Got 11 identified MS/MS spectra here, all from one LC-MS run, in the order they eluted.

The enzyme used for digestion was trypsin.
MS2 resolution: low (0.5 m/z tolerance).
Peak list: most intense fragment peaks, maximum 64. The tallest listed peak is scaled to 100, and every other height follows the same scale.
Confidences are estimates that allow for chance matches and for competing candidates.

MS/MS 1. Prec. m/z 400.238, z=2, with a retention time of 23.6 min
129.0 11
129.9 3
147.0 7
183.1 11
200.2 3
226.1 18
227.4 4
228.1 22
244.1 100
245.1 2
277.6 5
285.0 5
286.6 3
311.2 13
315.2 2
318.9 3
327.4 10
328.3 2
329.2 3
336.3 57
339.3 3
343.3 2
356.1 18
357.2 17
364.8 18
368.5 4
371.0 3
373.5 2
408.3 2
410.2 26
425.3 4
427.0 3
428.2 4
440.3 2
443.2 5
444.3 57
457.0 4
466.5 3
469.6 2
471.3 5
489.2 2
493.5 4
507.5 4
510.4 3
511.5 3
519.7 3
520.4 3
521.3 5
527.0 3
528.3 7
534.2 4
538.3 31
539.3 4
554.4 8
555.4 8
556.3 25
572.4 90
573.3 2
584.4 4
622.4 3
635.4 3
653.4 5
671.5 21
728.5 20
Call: AGVQSIPK 0.99
Bonds covered: 7 of 7
Fragment assignments: y2 (244.1), y5 (572.4), y4 (444.3), y6^2+ (336.3), b6-H2O (538.3), b6 (556.3), b3 (228.1), y6 (671.5), y7 (728.5), y7^2+ (364.8), y2-H2O (226.1), y3 (357.2), b2 (129.0), y6-H2O^2+ (327.4), y5-H2O (554.4), y1 (147.0), b5 (443.2), b5-H2O (425.3), b7-H2O (635.4), a3 (200.2), y5 isotope (573.3)

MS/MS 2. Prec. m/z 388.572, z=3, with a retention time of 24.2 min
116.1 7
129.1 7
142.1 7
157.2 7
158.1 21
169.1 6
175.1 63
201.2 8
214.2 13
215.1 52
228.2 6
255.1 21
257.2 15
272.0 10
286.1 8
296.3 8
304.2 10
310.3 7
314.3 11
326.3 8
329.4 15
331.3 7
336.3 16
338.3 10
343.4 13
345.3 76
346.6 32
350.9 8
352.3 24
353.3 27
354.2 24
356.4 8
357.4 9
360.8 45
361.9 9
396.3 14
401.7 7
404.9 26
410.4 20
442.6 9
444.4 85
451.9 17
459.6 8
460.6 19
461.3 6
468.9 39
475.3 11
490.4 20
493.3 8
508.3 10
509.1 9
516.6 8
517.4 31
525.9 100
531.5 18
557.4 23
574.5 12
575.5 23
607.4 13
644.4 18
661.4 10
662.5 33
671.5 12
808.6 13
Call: INKHNLVGIR 0.99
Bonds covered: 8 of 9
Fragment assignments: y9^2+ (525.9), y4 (444.4), y3 (345.3), y1 (175.1), b6^2+ (360.8), y8^2+ (468.9), y7^2+ (404.9), y5 (557.4), b7^2+ (410.4), y6^2+ (336.3), b5 (607.4), y7 (808.6), y6 (671.5), b4-H2O (475.3), b5^2+ (304.2), b3-H2O (338.3), b3 (356.4), b4 (493.3), y1-H2O (157.2), b2 (228.2)

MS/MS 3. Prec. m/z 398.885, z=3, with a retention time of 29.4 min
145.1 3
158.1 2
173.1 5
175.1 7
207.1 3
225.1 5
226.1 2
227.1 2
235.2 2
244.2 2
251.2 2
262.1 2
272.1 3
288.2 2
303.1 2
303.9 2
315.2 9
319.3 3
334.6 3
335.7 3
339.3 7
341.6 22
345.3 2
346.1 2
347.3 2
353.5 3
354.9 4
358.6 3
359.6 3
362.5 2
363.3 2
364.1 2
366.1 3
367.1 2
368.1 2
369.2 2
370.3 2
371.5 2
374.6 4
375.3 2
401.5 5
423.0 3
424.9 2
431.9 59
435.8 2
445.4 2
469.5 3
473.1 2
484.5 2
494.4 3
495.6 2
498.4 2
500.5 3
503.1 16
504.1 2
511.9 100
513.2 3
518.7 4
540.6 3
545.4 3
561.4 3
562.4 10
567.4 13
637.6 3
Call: ATC[Carbamidomethyl]PQHVLLR 0.99
Bonds covered: 7 of 9
Fragment assignments: y8^2+ (511.9), y7^2+ (431.9), y8^3+ (341.6), y9^2+ (562.4), b3-H2O (315.2), y1 (175.1), b2 (173.1), y4 (500.5), y5 (637.6), y2 (288.2)

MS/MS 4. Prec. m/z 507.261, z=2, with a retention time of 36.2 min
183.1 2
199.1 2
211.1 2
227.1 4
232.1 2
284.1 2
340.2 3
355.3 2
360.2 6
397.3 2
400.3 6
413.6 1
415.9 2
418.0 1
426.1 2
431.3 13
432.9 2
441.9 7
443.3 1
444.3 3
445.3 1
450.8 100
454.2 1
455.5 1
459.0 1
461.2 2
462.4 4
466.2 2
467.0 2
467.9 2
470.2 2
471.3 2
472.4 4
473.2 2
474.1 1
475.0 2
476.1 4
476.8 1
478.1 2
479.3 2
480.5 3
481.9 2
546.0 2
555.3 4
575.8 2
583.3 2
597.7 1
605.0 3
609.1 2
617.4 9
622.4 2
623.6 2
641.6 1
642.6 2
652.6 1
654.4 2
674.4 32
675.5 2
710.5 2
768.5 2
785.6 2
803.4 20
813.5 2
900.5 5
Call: LPEGWAQGR 0.99
Bonds covered: 7 of 8
Fragment assignments: y8^2+ (450.8), y6 (674.4), y7 (803.4), y4 (431.3), y5 (617.4), y3 (360.2), y8 (900.5), a5 (555.3), b3 (340.2), y2 (232.1), b6 (654.4), b2 (211.1), b5 (583.3), y6 isotope (675.5)

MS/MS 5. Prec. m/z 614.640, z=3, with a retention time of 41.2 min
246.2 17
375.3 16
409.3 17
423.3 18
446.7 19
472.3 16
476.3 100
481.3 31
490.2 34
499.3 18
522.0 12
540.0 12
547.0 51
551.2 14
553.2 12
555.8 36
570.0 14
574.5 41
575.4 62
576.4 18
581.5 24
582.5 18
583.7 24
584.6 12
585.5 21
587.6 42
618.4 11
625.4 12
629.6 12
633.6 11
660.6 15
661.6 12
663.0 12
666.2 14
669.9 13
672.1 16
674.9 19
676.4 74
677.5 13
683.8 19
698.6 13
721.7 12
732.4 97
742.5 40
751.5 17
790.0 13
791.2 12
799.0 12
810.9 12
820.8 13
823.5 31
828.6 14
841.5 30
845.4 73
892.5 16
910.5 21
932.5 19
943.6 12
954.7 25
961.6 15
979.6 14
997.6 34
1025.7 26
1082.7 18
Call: ANKFDGVISSM[Oxidation]TVTEAR 0.99
Bonds covered: 9 of 16
Fragment assignments: y4 (476.3), b7 (732.4), y6 (676.4), b8 (845.4), y5 (575.4), y10^2+ (555.8), y9 (997.6), y7 (823.5), y8 (910.5), b13-H2O^2+ (674.9), b9 (932.5), b8^2+ (423.3), y9^2+ (499.3), y2 (246.2), y3 (375.3), b15-H2O^2+ (790.0), y6 isotope (677.5), b15^2+ (799.0)

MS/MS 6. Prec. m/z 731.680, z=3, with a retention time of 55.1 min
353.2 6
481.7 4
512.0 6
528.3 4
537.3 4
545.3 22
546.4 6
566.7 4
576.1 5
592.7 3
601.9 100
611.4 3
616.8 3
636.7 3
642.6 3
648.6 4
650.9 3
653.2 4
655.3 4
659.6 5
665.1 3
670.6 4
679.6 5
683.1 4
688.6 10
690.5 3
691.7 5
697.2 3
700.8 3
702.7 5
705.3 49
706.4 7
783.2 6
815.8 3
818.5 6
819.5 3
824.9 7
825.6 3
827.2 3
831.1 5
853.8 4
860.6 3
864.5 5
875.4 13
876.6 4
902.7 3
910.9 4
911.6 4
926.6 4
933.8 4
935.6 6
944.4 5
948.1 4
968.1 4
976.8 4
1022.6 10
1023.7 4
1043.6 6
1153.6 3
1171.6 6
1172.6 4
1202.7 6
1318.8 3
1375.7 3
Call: EIGVETGGSNVQFGIC[Carbamidomethyl]PDTGR 0.90
Bonds covered: 7 of 20
Fragment assignments: y6 (705.3), y5 (545.3), y8 (875.4), y9 (1022.6), b14^2+ (688.6), y6 isotope (706.4), y7 (818.5), b12 (1171.6), b11 (1043.6), y5 isotope (546.4), b10 (944.4), y8 isotope (876.6), b12 isotope (1172.6), y9 isotope (1023.7), b6-H2O (611.4), b12-H2O (1153.6), b13 (1318.8), b14 (1375.7), y7 isotope (819.5)

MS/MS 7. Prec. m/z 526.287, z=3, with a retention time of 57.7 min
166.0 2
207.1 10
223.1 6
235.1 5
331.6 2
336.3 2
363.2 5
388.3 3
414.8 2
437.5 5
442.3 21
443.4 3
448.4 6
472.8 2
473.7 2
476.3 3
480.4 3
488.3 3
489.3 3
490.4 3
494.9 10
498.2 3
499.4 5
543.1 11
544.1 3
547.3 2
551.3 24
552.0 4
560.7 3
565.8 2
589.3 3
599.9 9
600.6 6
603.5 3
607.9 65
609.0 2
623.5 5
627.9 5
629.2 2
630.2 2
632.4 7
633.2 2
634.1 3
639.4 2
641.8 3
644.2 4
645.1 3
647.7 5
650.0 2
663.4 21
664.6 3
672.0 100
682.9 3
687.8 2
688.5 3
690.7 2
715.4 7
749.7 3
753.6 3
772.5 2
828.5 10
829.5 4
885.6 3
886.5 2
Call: AYQILNVLDDTRR 0.99
Bonds covered: 7 of 12
Fragment assignments: y11^2+ (672.0), y10^2+ (607.9), y9^2+ (551.3), y11-H2O^3+ (442.3), y9-NH3^2+ (543.1), y8^2+ (494.9), a2 (207.1), b2 (235.1), b3 (363.2), y6^2+ (388.3), y12^2+ (753.6), b5 (589.3), b4 (476.3), y4 (547.3)

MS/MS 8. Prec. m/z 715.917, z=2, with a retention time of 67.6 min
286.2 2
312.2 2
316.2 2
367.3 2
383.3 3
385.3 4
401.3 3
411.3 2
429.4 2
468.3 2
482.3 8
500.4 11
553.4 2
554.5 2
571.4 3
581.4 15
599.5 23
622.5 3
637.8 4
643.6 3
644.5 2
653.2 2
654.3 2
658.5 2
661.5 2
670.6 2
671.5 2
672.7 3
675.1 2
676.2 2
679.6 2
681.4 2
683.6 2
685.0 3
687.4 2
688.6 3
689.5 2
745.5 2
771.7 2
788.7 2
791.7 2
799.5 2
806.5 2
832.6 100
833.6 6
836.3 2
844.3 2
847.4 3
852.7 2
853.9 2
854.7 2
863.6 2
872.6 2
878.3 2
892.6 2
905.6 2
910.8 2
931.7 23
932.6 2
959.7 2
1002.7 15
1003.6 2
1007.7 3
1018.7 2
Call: VDTLAVPITFGGLK 0.90
Bonds covered: 4 of 13
Fragment assignments: y8 (832.6), y9 (931.7), b6 (599.5), y10 (1002.7), b6-H2O (581.4), b5 (500.4), b5-H2O (482.3), y8 isotope (833.6), a4 (401.3), a6 (571.4), y6 (622.5), y9 isotope (932.6), b9-H2O (892.6), b4 (429.4), y10 isotope (1003.6)

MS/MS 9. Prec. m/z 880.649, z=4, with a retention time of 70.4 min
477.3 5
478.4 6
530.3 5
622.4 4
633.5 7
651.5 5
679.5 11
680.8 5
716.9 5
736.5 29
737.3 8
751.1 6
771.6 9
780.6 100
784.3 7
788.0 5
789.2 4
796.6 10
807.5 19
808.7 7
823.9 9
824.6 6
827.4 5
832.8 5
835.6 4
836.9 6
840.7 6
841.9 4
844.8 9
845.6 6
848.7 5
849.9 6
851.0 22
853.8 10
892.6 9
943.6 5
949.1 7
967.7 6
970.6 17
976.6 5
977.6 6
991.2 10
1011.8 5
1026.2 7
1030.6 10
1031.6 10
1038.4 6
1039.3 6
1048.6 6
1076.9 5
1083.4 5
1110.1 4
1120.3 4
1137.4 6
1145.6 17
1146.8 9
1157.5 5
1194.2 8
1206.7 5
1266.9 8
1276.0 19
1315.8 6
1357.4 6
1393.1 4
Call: LHTELGYGDGYGSTDGLPFYENYYAGGFNSVR 0.90
Bonds covered: 12 of 31
Fragment assignments: y7 (736.5), y8 (807.5), b23^2+ (1276.0), y9 (970.6), y6 (679.5), b7-H2O (796.6), b19^2+ (991.2), y15^2+ (892.6), b22^2+ (1194.2), y7 isotope (737.3), b6-H2O (633.5), y16^2+ (949.1), b24^2+ (1357.4), y17^2+ (977.6), b11 (1206.7), b6 (651.5), y5 (622.4)

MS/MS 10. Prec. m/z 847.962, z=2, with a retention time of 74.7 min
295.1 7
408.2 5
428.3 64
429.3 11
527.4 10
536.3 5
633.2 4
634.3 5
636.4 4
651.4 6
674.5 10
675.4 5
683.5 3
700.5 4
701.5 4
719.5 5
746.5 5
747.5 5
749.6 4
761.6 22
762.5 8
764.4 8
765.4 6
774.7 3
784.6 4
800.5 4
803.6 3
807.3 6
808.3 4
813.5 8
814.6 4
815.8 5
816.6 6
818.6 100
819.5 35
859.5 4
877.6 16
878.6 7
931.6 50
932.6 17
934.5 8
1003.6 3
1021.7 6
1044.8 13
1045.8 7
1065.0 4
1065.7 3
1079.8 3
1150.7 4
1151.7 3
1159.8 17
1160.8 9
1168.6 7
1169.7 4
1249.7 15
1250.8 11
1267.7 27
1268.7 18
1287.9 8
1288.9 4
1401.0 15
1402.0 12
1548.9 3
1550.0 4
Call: FM[Oxidation]LQDLLGSFVPALK 0.99
Bonds covered: 12 of 14
Fragment assignments: y8 (818.6), y4 (428.3), y9 (931.6), y8 isotope (819.5), b11 (1267.7), y7 (761.6), b11 isotope (1268.7), y9 isotope (932.6), y11 (1159.8), b7 (877.6), y13 (1401.0), b11-H2O (1249.7), y10 (1044.8), y13 isotope (1402.0), y4 isotope (429.3), b11-H2O isotope (1250.8), y6 (674.5), y5 (527.4), y11 isotope (1160.8), b8 (934.5), y7 isotope (762.5), y12 (1287.9), b6 (764.4), b7 isotope (878.6), b10 (1168.6), b2 (295.1), y10 isotope (1045.8), b5 (651.4), b9 (1021.7), b6-H2O (746.5), b5-NH3 (634.3), y6 isotope (675.4), b4 (536.3), b3 (408.2), b7-H2O (859.5), y8-H2O (800.5), y12 isotope (1288.9), b10-H2O (1150.7), b14 isotope (1550.0), b10 isotope (1169.7), b9-H2O (1003.6), y14^2+ (774.7), b14 (1548.9)

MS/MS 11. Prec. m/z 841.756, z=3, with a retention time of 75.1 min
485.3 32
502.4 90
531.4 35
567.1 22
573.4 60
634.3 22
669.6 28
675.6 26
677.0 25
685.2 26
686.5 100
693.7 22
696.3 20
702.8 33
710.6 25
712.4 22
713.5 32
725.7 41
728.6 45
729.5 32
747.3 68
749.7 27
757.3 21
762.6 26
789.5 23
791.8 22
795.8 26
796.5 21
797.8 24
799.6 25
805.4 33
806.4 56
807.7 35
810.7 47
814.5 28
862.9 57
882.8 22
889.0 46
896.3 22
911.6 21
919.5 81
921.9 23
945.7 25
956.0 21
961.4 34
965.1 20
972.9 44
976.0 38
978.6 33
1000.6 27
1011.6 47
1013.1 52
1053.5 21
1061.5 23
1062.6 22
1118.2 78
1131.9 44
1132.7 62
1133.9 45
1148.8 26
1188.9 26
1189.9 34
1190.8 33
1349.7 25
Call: GGFAGEDLPGVYDALDFLIANVNR 0.90
Bonds covered: 12 of 23
Fragment assignments: y6 (686.5), y4 (502.4), b18^2+ (919.5), b22^2+ (1118.2), b8 (747.3), y5 (573.4), b17^2+ (862.9), b20^2+ (1011.6), y16^2+ (889.0), y21^2+ (1131.9), b19^2+ (976.0), b11 (1000.6), y13^2+ (762.6), b14^2+ (675.6), b14 (1349.7), y7 (799.6), y17^2+ (945.7), b16^2+ (789.5), y9 (1061.5), b7 (634.3)